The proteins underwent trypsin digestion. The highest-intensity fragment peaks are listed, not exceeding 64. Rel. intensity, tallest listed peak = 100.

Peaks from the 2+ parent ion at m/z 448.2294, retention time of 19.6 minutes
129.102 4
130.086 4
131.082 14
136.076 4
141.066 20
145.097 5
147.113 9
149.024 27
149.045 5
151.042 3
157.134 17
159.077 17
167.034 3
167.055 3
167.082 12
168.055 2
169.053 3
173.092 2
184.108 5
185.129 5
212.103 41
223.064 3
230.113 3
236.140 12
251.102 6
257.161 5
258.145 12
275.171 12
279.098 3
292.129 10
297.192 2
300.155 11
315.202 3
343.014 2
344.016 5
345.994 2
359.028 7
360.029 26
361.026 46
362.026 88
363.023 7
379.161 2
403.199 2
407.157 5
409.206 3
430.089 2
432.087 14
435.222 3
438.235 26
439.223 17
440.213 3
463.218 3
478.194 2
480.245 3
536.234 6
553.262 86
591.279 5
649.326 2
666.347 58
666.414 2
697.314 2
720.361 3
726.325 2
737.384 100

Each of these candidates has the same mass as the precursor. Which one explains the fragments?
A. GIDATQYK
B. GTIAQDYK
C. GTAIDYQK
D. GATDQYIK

GTAIDYQK, candidate C. Counting the matched b and y ions gives 2 for A, 4 for B, 8 for C and 3 for D.

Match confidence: 0.99
Assignments:
737.38	y(6)
553.26	y(4)
666.35	y(5)
212.10	b(3)-H2O
438.24	y(3)
141.07	b(2)-H2O
159.08	b(2)
439.22	p-H2O^2+
157.13	int(AI-CO)
131.08	a(2)
275.17	y(2)
258.15	y(2)-NH3
300.16	int(AID)
292.13	int(YQ)
147.11	y(1)
251.10	int(DY-CO)
536.23	y(4)-NH3
185.13	int(AI)
257.16	y(2)-H2O
145.10	int(TA-CO)
407.16	int(DYQ)
136.08	Y immonium
129.10	y(1)-H2O
130.09	y(1)-NH3
463.22	int(AIDY)
440.21	b(5)-H2O
230.11	b(3)
720.36	y(6)-NH3
279.10	int(DY)
173.09	int(TA)
649.33	y(5)-NH3